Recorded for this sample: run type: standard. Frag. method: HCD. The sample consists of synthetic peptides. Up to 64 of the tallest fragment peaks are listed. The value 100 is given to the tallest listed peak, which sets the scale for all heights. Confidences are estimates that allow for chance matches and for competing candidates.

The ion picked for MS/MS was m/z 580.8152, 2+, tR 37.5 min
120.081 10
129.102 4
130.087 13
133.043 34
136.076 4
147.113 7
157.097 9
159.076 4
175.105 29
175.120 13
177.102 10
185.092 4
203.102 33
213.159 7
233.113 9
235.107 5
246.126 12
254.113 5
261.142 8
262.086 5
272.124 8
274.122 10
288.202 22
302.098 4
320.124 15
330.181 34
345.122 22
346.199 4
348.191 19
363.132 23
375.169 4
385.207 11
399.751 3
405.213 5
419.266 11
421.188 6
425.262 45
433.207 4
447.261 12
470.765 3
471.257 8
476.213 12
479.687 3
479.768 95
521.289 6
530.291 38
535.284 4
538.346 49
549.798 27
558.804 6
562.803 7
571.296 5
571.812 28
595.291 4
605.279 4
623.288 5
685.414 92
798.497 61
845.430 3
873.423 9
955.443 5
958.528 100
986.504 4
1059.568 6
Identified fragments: 958.53 = y(7); 479.77 = y(7)(2+); 685.41 = y(5); 798.50 = y(6); 538.35 = y(4); 425.26 = y(3); 530.29 = y(8)(2+); 133.04 = imm(C(cam)); 203.10 = b(2); 175.11 = a(2); 571.81 = precursor-18(2+); 363.13 = b(3); 345.12 = b(3)-18; 288.20 = y(2); 175.12 = y(1); 246.13 = C(+57.02)L-28 internal; 476.21 = b(4); 120.08 = imm(F); 274.12 = C(+57.02)L internal; 873.42 = b(7); 471.26 = y(7)-17(2+); 421.19 = C(+57.02)LF internal; 521.29 = y(8)-18(2+); 1059.57 = y(8); 623.29 = b(5); 262.09 = TC(+57.02) internal; 605.28 = b(5)-18; 375.17 = TC(+57.02)L internal; 986.50 = b(8); 595.29 = a(5); 185.09 = b(2)-18; 399.75 = y(6)(2+); 845.43 = a(7)
First choice: TTC(+57.02)LFLHLR
Estimated confidence: 0.99
Modified residues: carbamidomethylation on C3
Calculated monoisotopic mass: 1159.6172 Da
Precursor neutral mass: 1159.616 Da